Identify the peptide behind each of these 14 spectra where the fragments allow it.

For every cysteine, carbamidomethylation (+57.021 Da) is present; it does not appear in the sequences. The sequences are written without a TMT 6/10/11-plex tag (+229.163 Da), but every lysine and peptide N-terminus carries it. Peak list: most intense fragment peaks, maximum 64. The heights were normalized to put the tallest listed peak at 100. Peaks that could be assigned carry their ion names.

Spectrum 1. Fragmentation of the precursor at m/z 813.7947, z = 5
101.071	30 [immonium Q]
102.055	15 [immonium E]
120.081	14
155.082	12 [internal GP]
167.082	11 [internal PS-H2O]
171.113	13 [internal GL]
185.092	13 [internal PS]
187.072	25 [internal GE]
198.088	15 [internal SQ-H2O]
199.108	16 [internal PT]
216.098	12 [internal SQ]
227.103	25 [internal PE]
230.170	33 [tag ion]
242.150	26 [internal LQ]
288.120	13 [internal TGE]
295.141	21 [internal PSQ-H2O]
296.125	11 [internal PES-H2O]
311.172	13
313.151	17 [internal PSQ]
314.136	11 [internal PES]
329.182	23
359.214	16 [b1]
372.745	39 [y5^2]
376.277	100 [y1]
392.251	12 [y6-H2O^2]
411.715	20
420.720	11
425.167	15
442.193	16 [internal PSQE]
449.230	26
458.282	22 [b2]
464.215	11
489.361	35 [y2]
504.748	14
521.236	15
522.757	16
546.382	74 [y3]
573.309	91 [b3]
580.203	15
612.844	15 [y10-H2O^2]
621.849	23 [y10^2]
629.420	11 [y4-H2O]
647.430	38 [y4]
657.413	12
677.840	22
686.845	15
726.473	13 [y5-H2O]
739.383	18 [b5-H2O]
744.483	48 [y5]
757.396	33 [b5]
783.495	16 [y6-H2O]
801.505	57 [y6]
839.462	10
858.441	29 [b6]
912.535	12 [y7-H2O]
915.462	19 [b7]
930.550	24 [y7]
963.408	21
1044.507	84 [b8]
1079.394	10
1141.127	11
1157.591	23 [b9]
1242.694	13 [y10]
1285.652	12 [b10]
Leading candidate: EVDPSTGELQS(ph)LQMPESEGPSSLDPSQEGPTGLK, doubtful, 30% / EVDPSTGELQSLQMPES(ph)EGPSSLDPSQEGPTGLK, doubtful, 25% / EVDPSTGELQSLQMPESEGPS(ph)SLDPSQEGPTGLK, doubtful, 20% / EVDPSTGELQSLQMPESEGPSS(ph)LDPSQEGPTGLK, doubtful, 20%

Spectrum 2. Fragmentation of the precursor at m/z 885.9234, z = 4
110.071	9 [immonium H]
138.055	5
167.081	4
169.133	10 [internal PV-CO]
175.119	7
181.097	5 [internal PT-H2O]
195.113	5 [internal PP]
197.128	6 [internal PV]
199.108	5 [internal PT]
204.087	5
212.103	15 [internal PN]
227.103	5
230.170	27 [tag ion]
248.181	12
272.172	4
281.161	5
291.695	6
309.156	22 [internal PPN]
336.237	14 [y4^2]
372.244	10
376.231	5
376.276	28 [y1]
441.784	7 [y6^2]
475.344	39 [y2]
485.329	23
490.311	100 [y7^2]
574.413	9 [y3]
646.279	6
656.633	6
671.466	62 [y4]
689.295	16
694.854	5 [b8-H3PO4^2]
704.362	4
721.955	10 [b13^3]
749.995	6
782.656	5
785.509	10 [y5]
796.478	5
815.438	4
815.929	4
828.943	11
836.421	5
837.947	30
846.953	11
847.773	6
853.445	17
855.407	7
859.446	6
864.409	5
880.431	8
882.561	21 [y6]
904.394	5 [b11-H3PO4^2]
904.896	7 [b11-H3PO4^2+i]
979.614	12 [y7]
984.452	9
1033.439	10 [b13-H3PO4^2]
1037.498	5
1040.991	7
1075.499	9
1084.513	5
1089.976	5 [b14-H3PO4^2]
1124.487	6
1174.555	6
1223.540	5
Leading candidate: QKSNS(ph)QCDS(ph)HDEEISPTPPNPVVK, tentative, 40% / QKS(ph)NSQCDS(ph)HDEEISPTPPNPVVK, doubtful, 35% / QKS(ph)NS(ph)QCDSHDEEISPTPPNPVVK, doubtful, 5%

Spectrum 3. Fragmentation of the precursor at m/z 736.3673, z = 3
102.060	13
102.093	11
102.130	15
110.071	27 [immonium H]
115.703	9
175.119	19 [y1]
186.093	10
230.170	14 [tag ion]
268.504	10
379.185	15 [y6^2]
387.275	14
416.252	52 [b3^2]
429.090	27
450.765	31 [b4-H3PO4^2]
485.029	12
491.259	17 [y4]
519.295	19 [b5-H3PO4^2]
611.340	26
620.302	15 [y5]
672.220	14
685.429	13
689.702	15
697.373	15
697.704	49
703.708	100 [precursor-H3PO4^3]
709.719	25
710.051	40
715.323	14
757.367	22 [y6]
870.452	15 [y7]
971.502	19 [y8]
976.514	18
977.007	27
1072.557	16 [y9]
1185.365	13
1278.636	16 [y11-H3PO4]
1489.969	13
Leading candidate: KEDS(ph)HTTLHETTNR, confident, 99%
Cleavages seen: 8 of 13

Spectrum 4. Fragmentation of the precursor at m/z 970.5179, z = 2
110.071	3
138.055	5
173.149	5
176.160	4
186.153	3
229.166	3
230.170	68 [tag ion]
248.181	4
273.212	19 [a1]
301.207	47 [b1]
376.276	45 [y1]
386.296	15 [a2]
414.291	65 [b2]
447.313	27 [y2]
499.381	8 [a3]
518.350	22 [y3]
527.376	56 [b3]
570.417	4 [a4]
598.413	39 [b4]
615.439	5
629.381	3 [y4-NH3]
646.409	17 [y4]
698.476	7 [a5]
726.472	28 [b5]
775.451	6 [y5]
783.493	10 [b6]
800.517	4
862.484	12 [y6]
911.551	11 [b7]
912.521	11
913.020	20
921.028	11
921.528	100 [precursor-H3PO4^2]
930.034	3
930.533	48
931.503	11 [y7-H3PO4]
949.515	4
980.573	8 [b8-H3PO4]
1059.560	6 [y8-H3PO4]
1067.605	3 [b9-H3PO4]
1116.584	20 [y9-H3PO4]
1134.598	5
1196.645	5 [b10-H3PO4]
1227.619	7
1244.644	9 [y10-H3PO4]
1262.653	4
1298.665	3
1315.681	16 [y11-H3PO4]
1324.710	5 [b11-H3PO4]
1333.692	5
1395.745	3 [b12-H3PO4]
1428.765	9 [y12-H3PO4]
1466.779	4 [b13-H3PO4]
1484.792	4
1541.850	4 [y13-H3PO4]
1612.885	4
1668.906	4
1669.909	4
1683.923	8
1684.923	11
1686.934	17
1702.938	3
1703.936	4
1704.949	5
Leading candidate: ALLAQGQS(ph)SEQAAK, confident, 98%
Cleavages seen: 13 of 13

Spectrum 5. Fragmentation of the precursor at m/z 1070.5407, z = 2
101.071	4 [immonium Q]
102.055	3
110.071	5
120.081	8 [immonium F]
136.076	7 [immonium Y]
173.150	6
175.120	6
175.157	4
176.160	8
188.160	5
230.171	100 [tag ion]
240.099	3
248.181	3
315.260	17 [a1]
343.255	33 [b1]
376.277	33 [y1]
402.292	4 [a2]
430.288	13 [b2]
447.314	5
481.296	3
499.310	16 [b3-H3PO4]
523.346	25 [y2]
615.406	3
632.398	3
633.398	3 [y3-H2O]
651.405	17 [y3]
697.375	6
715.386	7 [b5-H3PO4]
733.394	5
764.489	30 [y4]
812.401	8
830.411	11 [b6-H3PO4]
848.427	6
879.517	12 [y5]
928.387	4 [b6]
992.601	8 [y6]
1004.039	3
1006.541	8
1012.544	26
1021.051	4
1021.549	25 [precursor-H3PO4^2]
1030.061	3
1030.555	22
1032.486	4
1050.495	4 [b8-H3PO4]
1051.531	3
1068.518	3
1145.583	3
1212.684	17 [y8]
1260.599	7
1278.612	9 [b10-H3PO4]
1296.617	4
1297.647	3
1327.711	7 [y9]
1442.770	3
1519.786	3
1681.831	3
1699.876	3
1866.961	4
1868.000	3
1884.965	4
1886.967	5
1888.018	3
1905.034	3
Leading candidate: LSS(ph)TDDGYIDLQFK, leaning, 80% / LSST(ph)DDGYIDLQFK, doubtful, 15%

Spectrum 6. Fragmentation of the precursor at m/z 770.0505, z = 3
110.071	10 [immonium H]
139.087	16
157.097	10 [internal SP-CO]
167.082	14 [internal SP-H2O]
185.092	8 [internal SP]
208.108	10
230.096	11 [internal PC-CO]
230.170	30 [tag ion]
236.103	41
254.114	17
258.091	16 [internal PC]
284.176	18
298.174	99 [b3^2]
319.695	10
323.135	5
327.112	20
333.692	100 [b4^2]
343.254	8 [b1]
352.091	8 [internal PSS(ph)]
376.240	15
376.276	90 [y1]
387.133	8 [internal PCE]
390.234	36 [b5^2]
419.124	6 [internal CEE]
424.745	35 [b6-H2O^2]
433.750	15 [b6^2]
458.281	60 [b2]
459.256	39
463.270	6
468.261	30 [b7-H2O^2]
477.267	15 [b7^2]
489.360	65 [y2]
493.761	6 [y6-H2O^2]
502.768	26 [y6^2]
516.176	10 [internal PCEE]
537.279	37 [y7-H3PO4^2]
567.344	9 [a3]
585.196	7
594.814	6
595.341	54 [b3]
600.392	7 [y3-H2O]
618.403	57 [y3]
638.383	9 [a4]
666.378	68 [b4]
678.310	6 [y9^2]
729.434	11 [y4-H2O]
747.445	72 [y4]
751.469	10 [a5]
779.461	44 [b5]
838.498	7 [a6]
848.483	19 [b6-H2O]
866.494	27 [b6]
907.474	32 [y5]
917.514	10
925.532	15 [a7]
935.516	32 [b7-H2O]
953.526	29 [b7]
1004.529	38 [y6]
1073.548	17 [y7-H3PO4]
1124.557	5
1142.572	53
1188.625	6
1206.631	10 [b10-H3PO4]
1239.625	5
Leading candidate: LDHALSSPSS(ph)PCEEIK, fairly confident, 95%
Cleavages seen: 13 of 15

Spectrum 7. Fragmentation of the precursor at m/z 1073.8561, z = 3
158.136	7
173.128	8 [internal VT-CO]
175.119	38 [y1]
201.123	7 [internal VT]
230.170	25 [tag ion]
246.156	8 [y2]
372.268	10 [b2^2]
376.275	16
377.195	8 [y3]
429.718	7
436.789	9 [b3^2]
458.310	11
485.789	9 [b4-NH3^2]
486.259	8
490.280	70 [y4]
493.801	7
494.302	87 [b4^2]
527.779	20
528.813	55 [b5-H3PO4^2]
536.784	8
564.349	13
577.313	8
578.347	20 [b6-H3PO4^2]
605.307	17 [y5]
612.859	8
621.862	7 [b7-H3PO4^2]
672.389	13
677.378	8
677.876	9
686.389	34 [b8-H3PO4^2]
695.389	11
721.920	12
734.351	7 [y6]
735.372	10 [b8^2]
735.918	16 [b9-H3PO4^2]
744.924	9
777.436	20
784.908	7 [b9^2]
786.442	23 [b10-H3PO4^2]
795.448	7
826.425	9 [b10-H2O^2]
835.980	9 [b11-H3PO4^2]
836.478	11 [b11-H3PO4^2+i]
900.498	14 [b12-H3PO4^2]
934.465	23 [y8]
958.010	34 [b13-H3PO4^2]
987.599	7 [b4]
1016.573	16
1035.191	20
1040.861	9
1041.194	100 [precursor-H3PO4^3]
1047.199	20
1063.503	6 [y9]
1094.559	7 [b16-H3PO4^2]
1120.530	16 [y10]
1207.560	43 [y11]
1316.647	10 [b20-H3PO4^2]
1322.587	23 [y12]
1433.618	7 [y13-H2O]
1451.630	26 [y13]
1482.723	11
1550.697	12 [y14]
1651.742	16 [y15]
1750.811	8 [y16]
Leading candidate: KREDS(ph)VSEVTVEDSGESLEDLMAR, confident, 98%
Cleavages seen: 18 of 23

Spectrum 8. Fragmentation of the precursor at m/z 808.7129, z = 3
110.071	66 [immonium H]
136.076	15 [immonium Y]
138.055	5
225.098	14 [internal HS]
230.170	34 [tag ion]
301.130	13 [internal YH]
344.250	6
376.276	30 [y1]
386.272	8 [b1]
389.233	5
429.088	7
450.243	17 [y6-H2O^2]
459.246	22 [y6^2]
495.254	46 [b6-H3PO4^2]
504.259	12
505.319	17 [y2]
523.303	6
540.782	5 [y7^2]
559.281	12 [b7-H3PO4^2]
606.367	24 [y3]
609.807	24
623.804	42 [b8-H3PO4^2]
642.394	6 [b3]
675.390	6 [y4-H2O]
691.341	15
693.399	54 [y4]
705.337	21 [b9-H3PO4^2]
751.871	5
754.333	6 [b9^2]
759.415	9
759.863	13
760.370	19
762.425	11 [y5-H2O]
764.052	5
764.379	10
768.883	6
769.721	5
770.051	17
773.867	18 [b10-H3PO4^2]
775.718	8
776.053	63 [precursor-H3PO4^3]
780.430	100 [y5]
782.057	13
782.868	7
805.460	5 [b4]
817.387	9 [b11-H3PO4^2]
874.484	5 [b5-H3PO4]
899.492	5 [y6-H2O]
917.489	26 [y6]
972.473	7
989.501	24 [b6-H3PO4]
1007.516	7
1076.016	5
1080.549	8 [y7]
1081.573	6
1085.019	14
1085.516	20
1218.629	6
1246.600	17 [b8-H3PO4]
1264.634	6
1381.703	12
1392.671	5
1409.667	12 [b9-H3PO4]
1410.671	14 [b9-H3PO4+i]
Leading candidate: RQQYS(ph)DQEYHSSTEK, confident, 99%
Cleavages seen: 10 of 14

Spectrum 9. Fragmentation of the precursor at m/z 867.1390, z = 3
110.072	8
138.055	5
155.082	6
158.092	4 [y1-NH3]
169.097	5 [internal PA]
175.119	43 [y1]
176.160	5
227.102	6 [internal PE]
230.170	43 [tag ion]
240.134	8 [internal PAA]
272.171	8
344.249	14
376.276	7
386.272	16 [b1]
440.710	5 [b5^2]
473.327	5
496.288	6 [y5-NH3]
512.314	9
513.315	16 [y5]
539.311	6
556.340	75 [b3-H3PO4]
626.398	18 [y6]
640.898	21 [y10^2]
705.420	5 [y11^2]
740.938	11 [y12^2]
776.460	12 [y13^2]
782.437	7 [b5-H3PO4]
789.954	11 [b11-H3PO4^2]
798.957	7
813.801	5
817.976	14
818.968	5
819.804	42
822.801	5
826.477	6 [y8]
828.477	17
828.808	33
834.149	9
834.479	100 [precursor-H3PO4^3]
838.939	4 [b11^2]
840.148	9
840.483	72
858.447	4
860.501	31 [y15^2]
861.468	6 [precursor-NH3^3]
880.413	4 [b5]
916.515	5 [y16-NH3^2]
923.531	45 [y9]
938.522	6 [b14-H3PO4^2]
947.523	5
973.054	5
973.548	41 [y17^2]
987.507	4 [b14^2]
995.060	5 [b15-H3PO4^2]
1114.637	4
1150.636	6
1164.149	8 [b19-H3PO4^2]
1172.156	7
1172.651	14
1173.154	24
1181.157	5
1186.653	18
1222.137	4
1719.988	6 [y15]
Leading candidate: RTS(ph)PEPAAAEKPAELPAAVR, confident, 98%
Cleavages seen: 12 of 19

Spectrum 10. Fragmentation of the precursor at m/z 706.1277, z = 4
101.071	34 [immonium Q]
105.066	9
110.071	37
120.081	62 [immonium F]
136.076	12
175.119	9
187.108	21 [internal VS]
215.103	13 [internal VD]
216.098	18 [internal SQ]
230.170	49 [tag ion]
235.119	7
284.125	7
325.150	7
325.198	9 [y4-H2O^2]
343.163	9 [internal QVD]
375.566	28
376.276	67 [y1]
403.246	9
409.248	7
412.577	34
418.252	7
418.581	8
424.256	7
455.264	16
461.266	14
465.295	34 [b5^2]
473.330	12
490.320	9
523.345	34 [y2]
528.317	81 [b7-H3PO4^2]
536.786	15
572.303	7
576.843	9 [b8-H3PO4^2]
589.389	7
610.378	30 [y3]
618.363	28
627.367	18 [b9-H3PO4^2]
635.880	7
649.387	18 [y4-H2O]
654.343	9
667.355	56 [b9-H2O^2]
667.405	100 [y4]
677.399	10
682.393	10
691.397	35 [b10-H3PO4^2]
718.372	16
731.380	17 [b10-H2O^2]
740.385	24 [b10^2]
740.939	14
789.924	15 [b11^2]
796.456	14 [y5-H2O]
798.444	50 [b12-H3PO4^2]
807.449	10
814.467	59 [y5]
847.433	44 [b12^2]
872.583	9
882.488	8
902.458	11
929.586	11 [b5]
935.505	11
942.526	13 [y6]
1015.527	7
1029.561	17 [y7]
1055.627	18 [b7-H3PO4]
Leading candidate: KLGGDGS(ph)PTQVDVSQFGSFK, confident, 99%
Cleavages seen: 11 of 19

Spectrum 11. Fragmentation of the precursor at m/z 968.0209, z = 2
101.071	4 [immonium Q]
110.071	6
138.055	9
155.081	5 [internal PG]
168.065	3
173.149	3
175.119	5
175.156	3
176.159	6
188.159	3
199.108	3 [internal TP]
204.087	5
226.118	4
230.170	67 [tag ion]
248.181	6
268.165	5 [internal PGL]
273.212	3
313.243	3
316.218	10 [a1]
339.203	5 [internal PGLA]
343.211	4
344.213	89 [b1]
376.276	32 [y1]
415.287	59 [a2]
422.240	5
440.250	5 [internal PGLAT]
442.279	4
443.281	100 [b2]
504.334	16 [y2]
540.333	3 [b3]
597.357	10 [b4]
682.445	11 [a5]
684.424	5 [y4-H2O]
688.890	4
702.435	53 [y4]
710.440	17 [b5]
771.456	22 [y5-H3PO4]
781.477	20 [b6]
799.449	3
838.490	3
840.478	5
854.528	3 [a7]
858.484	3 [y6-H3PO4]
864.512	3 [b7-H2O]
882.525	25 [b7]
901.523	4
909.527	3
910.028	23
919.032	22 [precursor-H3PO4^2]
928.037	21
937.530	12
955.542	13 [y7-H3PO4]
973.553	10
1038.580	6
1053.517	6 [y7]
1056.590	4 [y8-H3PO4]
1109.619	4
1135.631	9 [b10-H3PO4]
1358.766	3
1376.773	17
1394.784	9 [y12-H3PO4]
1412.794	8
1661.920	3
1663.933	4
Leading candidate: NVPGLATPSS(ph)PTQK, confident, 98%
Cleavages seen: 10 of 13

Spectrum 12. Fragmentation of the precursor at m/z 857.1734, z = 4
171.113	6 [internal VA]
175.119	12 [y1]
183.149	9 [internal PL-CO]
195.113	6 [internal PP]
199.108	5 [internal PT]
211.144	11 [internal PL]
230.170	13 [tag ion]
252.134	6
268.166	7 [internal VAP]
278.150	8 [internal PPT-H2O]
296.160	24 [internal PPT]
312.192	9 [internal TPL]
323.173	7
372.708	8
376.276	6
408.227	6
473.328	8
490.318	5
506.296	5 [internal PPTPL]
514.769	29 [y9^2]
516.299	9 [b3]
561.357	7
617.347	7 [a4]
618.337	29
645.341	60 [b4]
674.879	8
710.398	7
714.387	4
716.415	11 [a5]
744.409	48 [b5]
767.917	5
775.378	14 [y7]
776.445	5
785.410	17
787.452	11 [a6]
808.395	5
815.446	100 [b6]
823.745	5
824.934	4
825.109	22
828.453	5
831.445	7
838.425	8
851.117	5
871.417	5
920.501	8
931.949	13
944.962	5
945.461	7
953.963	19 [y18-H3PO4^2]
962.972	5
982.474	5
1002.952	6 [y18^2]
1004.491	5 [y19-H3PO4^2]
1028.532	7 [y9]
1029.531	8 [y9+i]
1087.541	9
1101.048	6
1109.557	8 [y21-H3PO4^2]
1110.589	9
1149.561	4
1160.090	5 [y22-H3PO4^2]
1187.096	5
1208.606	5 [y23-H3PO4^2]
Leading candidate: GTQEVAPPTPLTPTSHTANTS(ph)PRPVSGMER, leaning, 65% / GTQEVAPPTPLTPTS(ph)HTANTSPRPVSGMER, doubtful, 10% / GTQEVAPPTPLTPT(ph)SHTANTSPRPVSGMER, doubtful, 5%

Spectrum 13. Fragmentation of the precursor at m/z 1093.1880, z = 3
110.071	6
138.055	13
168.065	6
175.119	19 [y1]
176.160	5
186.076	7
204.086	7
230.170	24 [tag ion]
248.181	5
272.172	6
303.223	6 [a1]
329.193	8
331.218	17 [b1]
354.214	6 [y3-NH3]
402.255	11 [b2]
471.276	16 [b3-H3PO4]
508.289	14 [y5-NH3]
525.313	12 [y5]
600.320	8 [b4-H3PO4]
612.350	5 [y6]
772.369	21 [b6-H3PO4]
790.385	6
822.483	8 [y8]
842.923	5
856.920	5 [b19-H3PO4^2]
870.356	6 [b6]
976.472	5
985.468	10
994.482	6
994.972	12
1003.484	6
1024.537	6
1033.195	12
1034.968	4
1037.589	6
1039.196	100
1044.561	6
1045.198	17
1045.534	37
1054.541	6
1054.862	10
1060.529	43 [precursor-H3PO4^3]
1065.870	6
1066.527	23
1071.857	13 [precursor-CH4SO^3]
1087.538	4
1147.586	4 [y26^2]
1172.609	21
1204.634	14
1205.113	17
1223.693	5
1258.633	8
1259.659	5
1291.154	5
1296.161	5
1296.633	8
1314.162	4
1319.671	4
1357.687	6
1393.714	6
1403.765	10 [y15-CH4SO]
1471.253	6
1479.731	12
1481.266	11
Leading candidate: TAS(ph)EGDGGAAGGAGTAGGRPM(ox)SVAGSPLSPGPVR, fairly confident, 90%
Cleavages seen: 8 of 33

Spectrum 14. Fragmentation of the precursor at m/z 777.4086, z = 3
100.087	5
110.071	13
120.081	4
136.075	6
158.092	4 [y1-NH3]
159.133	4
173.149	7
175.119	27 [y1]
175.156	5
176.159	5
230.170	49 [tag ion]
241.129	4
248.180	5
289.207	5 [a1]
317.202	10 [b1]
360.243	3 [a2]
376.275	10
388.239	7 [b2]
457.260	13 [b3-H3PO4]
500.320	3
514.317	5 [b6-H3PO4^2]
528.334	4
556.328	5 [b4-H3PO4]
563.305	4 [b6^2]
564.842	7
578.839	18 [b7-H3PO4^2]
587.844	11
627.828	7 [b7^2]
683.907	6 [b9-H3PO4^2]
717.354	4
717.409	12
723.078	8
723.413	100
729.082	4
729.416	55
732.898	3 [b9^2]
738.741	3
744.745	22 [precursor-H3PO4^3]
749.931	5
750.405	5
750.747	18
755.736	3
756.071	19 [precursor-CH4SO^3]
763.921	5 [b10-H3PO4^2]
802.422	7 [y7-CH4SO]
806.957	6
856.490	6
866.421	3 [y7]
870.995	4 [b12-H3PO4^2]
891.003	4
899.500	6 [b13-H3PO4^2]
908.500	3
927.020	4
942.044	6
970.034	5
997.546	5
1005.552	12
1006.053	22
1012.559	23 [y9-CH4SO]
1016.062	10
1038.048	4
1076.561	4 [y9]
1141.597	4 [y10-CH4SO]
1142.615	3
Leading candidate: SAS(ph)VNKEPICLTGIM(ox)R, confident, 99%
Cleavages seen: 6 of 15

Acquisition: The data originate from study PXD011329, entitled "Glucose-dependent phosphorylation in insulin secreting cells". Sample origin: Rattus norvegicus. Protease: trypsin. The mass spectrometer used for acquisition was LTQ Orbitrap Elite.